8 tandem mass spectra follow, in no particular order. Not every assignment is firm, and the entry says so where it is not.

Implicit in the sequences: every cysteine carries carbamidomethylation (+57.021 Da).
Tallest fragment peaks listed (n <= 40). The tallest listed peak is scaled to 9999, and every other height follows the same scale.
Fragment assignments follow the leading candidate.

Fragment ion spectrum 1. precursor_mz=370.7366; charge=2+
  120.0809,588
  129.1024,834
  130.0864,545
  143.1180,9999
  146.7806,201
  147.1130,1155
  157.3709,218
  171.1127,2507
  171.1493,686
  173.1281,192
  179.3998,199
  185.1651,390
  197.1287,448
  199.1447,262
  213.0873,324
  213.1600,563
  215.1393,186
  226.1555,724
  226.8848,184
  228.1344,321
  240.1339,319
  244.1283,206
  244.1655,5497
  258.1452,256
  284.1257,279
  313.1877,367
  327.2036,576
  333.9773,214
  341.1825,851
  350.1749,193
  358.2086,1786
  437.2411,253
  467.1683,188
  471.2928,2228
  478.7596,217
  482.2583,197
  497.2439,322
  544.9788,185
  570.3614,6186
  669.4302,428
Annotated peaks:
mz,ion
129.10,y1-H2O
130.09,y1-NH3
143.12,a2
147.11,y1
171.11,b2
171.15,internal VV-CO
185.17,internal VL-CO
199.14,internal VV
213.16,internal VL
226.16,y2-H2O
228.13,internal LN
244.17,y2
327.20,internal VLN
341.18,y3-NH3
358.21,y3
471.29,y4
570.36,y5
669.43,y6
Best match: AVVLNPK, high, 98%
Protein match: BRCA2-interacting transcriptional repressor EMSY (LOC113493186, A0A7E5VEX5)

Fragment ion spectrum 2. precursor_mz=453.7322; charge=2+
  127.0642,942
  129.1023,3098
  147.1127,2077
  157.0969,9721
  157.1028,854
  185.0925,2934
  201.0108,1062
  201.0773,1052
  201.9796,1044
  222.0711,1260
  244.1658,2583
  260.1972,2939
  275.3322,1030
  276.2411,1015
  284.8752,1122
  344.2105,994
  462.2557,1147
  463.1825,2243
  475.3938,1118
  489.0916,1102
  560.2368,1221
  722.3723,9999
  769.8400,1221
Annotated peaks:
mz,ion
129.10,y1-H2O
147.11,y1
157.10,a2
185.09,b2
260.20,y2
462.26,y4
463.18,internal PYSD
560.24,internal PPYSD
722.37,y6
Best match: SPPYSDIK, medium, 75%

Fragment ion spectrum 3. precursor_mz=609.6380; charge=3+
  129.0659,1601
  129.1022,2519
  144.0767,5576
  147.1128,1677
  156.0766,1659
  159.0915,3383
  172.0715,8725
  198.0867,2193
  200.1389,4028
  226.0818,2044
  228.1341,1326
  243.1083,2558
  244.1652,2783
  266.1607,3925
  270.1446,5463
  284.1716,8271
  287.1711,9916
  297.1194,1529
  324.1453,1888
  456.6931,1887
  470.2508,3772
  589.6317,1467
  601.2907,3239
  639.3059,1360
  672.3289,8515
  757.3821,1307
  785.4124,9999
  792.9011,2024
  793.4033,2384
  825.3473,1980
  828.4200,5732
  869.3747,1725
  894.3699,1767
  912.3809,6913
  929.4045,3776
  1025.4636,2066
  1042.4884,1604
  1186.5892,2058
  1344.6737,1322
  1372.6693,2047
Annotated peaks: nothing assigned
Best match: no peptide assigned

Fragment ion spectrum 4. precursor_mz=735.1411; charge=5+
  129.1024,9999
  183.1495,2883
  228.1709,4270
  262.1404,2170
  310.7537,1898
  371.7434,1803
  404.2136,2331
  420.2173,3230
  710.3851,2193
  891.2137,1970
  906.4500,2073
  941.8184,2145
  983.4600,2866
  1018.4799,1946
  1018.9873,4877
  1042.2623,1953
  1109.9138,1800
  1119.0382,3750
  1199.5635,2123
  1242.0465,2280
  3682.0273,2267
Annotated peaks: nothing assigned
Best match: no reliable match

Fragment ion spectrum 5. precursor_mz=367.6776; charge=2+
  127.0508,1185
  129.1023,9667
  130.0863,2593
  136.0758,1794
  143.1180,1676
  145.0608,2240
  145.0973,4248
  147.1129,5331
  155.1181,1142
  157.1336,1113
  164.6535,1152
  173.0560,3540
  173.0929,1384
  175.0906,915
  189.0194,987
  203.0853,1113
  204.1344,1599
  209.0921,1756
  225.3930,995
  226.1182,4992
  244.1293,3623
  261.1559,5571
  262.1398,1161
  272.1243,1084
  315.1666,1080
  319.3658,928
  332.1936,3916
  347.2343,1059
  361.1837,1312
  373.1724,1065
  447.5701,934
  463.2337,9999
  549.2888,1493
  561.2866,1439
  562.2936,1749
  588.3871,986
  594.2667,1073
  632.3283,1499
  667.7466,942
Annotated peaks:
mz,ion
129.10,y1-H2O
130.09,y1-NH3
145.06,a2
147.11,y1
173.06,b2
175.09,internal MA-CO
203.09,internal MA
244.13,a3
261.16,y2
272.12,b3
315.17,y3-NH3
332.19,y3
463.23,y4
Best match: DGVMANK, fairly high, 90%
Protein match: ubiquitinyl hydrolase 1 (LOC113492721, A0A7E5VD15)

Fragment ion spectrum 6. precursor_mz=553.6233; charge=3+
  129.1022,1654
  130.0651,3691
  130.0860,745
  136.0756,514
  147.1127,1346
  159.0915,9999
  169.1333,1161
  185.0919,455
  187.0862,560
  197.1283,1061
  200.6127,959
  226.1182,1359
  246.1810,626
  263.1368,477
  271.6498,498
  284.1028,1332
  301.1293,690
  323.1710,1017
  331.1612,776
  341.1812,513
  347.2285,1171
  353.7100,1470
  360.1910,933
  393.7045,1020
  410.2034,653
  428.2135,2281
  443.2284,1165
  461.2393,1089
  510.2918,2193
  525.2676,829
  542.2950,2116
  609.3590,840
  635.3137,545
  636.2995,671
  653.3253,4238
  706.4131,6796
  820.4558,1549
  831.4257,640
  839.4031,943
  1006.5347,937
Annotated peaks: nothing assigned
Best match: unassigned

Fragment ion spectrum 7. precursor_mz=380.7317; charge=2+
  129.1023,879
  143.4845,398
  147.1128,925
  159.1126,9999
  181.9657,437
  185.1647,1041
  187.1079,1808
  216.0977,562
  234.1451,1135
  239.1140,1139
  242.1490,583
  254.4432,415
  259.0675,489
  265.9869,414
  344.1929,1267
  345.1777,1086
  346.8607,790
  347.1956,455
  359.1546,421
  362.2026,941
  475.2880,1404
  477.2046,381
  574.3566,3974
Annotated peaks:
mz,ion
129.10,y1-H2O
147.11,y1
159.11,a2
187.11,b2
216.10,internal QS
234.15,y2
242.15,internal IQ
344.19,y3-H2O
345.18,y3-NH3
362.20,y3
475.29,y4
574.36,y5
Best match: SVVIQSK, fairly high, 90%
Protein match: Leucine-rich repeat-containing protein DDB_G0290503 isoform X1 (LOC113509037, A0A7E5X4E8)

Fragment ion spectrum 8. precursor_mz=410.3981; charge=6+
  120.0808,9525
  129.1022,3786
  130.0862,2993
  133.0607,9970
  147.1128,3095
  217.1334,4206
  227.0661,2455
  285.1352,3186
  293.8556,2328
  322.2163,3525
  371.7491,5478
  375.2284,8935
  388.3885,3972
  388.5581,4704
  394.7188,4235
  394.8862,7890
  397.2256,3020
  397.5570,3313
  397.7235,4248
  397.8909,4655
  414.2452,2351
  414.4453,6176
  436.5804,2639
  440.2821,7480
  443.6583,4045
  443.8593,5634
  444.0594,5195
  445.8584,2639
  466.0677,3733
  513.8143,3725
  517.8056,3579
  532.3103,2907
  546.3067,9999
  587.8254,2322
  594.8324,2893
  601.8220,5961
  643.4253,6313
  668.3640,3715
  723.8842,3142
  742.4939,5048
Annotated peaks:
mz,ion
120.08,imm F
129.10,y1-H2O
130.09,y1-NH3
147.11,y1
227.07,b2-NH3
293.86,y7^3+
322.22,y5^2+
371.75,y6^2+
375.23,y9^3+
440.28,y7^2+
513.81,y8^2+
643.43,y5
742.49,y6
Best match: DQFHIRMRLHPFHVIRINK, fairly high, 90%
Protein match: Large ribosomal subunit protein uL16 (LOC113504531, A0A7E5WQP8)

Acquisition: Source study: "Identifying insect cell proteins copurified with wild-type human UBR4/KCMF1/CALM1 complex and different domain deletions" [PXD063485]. This sample is of Trichoplusia ni origin. Sample details: strain: High Five cells; material: purified recombinant human UBR4/KCMF1/CALM1 complex with copurified insect proteins; extract: HisTrap affinity and size-exclusion purification. Digestion was done with trypsin. Peptides were fragmented with HCD and the spectra were recorded on Orbitrap Exploris 480.